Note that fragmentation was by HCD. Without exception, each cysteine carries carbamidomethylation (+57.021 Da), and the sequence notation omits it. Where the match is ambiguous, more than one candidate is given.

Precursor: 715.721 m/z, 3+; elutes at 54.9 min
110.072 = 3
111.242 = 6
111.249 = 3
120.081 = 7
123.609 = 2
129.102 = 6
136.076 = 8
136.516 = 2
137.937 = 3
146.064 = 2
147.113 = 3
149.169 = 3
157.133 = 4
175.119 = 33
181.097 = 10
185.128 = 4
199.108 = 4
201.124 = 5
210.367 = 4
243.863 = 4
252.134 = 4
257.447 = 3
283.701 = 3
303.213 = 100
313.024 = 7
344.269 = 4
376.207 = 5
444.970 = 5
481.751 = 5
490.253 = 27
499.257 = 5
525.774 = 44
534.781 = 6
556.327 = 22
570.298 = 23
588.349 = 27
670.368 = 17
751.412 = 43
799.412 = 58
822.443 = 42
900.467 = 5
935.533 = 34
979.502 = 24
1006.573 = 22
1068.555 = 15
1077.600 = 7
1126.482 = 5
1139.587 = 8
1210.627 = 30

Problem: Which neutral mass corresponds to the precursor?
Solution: 2144.141 Da; that is (m/z − 1.00728) times 3.

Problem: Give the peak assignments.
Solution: 303.213 is y2, 799.412 is b6, 525.774 is b9-18(2+), 751.412 is y6, 822.443 is y7, 935.533 is y8, 175.119 is y1, 1210.627 is b11, 490.253 is b8-18(2+), 588.349 is y5, 979.502 is b8-18, 570.298 is b10(2+), 556.327 is b4, 1006.573 is y9, 670.368 is b5, 1068.555 is b9, 181.097 is internal-PT-18, 136.076 is Imm-Y, 1139.587 is b10, 1077.600 is y10, 534.781 is b9(2+), 499.257 is b8(2+), 376.207 is y6(2+), 199.108 is internal-PT, 157.133 is internal-AI-28, 185.128 is internal-AI, 146.064 is a1

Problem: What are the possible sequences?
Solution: [+42.0106]-MRIINEPTAAAIAYGLDKR (99%)

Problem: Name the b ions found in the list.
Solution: b4, b5, b6, b8, b9, b10 and b11.

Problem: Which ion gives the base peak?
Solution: m/z 303.213, ion y2, the last 2 residues (KR), charge 1+.

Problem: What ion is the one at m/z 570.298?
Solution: m/z 570.298, ion b10(2+), the first 10 residues (MRIINEPTAA), charge 2+.